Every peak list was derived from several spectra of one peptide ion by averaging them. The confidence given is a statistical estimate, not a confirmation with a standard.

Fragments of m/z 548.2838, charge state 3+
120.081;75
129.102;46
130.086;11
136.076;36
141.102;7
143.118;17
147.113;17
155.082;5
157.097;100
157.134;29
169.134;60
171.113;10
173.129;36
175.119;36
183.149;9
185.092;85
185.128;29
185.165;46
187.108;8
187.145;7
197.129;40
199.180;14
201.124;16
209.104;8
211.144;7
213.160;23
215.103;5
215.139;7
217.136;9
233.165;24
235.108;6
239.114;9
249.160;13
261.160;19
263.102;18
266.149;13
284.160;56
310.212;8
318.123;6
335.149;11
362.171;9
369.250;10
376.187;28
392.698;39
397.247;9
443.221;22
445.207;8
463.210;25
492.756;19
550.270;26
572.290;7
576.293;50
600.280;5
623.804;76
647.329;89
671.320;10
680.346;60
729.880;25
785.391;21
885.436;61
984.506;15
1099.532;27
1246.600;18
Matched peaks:
ion	m/z
imm F	120.081
a2	157.097
int AL-CO	157.134
int PV-CO	169.134
int VT-CO	173.129
y1	175.119
b2	185.092
int AL	185.128
int VI-CO	185.165
int DV-CO	187.108
int PV	197.129
int VT	201.124
int HA	209.104
int VI	213.160
int DV	215.103
int IF-CO	233.165
int FD-CO	235.108
int TH	239.114
int IF	261.160
int FD	263.102
b3-H2O	266.149
b3	284.160
int PVI	310.212
y2-NH3	318.123
y2	335.149
int FDV	362.171
a4	369.250
int IFD	376.187
y6²⁺	392.698
b4	397.247
y7²⁺	443.221
y3	463.210
y8²⁺	492.756
y9²⁺	550.270
y4	576.293
y10²⁺	623.804
y5	647.329
y11²⁺	680.346
y12²⁺	729.880
y7	885.436
y8	984.506
y9	1099.532
y10	1246.600
Sequence: SPVIFDVTHALQC(+57.02)R (0.99)
Mods: carbamidomethylation on C13
Theoretical neutral mass: 1641.8297 Da
Intensity explained: 84%
Bond coverage: 12 of 13
Protein: 2-dehydro-3-deoxyphosphooctonate aldolase (kdsA, P0A715)

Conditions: Sample species: Escherichia coli. Ions fragmented via HCD.